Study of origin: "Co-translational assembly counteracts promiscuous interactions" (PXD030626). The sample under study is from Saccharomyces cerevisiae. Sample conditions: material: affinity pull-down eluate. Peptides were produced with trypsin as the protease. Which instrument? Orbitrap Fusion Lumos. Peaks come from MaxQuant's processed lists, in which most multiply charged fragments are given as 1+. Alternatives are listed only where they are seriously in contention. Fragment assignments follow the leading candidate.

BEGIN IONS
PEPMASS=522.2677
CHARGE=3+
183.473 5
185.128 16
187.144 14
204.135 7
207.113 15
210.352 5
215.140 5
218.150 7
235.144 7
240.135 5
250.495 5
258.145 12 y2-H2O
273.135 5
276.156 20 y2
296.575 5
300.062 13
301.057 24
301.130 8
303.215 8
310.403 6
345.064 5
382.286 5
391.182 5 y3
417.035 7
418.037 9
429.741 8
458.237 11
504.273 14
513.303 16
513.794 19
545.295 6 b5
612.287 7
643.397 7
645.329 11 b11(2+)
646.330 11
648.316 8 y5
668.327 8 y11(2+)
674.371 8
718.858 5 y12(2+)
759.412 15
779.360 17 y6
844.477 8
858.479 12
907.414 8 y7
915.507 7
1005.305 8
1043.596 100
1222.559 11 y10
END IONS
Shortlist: {"KTISDLQMEKDEK": "99%"}
PTMs: none | Calculated mass: 1563.7814 Da | Error: -0.1 ppm | Intensity explained: 20% | Bond coverage: 9 of 12 | Protein: DNA repair protein RAD50 (RAD50, P12753) | Location: 852-864 | Taxon: Saccharomyces cerevisiae | Neutral mass: 1563.781 Da